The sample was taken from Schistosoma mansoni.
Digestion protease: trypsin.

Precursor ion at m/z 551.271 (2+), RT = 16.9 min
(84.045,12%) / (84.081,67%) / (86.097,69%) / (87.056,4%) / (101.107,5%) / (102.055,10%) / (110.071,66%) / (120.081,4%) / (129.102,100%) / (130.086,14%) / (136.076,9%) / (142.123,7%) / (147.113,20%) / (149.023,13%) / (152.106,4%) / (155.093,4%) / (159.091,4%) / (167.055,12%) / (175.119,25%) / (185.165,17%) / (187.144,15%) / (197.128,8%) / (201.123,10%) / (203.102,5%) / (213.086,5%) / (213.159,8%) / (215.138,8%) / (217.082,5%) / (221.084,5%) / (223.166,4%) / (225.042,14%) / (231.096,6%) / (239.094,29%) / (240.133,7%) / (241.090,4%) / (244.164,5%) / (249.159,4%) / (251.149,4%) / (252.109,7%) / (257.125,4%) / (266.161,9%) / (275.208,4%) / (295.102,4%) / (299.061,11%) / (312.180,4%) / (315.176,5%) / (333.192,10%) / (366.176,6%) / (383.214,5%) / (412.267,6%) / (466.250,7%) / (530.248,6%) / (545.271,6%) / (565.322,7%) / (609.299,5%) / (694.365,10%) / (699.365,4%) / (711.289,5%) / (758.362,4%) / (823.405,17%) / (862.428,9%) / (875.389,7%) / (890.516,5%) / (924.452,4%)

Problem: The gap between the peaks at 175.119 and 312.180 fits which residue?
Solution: The spacing of 137.061 matches histidine (H), whose residue mass is 137.059.

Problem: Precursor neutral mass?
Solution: 1100.527 Da, which is the difference m/z − 1.00728 multiplied by 2.

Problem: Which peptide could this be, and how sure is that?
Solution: LTEEVM[Oxidation]AHR, probability 99%

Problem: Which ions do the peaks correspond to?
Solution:
- immonium E-18, 84.045
- immonium L/I, 86.097
- immonium E, 102.055
- immonium H, 110.071
- y1, 175.119
- a2, 187.144
- b2-18, 197.128
- b2, 215.138
- y2, 312.180
- y3, 383.214
- y4-64, 466.250
- y4, 530.248
- y5-64, 565.322
- y6-64, 694.365
- y6, 758.362
- y7-64, 823.405
- y8-64, 924.452